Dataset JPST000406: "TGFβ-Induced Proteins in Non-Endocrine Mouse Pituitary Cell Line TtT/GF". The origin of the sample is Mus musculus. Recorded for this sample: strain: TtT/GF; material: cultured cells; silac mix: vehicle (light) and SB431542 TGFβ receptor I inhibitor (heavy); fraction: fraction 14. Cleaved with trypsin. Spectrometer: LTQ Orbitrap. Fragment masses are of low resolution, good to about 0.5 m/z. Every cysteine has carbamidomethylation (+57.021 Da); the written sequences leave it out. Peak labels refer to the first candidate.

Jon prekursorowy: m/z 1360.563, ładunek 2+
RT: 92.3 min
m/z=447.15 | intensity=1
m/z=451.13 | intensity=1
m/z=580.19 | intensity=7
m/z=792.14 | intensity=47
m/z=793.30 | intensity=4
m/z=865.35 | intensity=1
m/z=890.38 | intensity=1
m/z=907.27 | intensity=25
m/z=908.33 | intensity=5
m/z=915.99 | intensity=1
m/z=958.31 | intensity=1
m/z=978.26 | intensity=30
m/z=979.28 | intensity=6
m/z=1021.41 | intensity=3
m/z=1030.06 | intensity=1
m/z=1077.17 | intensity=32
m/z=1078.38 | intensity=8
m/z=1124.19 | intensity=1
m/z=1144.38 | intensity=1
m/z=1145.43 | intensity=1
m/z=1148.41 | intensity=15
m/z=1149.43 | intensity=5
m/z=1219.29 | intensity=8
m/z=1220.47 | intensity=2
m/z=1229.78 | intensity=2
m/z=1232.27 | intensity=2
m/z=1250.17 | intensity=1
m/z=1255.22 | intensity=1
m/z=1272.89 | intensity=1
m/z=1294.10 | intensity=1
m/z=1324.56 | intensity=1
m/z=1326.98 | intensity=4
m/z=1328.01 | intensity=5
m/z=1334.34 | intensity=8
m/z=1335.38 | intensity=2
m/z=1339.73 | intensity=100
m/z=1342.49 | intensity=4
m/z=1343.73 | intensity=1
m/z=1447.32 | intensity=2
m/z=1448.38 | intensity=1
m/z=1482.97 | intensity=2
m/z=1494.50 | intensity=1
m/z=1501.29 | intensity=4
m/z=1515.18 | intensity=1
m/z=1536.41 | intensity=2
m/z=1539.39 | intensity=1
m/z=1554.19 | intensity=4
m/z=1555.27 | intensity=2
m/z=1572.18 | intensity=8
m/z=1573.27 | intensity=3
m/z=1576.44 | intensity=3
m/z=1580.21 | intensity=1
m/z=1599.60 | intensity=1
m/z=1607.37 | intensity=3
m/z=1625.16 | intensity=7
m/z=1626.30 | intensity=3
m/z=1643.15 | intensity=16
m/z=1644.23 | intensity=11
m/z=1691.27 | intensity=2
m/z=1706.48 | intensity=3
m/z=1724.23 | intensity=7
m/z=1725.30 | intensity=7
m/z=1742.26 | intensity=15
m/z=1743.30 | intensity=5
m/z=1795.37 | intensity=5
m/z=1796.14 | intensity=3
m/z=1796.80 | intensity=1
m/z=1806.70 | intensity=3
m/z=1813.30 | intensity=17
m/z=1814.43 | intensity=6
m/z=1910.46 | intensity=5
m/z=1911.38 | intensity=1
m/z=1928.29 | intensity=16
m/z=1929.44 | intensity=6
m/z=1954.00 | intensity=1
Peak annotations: {"580.19": "y4", "792.14": "y6", "793.30": "y6 13C", "907.27": "y7", "908.33": "y7 13C", "978.26": "y8", "979.28": "y8 13C", "1077.17": "y9", "1148.41": "y10", "1149.43": "y10 13C", "1219.29": "y11", "1220.47": "y11 13C", "1334.34": "y12", "1335.38": "y12 13C", "1501.29": "b13", "1554.19": "b14-H2O", "1572.18": "b14", "1573.27": "b14 13C", "1576.44": "y14", "1643.15": "b15", "1644.23": "b15 13C", "1742.26": "b16", "1743.30": "b16 13C", "1795.37": "b17-H2O", "1806.70": "y16", "1813.30": "b17", "1814.43": "b17 13C", "1910.46": "b18-H2O", "1928.29": "b18", "1929.44": "b18 13C"}
Ranking: {"DFSSQDSFDDELDAAVADPDEFER": "high, 99%"}
PTMs: none | Bond coverage: 10 of 23 | Source protein: Cytosolic phospholipase A2 (Pla2g4a, P47713) | Position in protein: 509-532 | Protein's organism: Mus musculus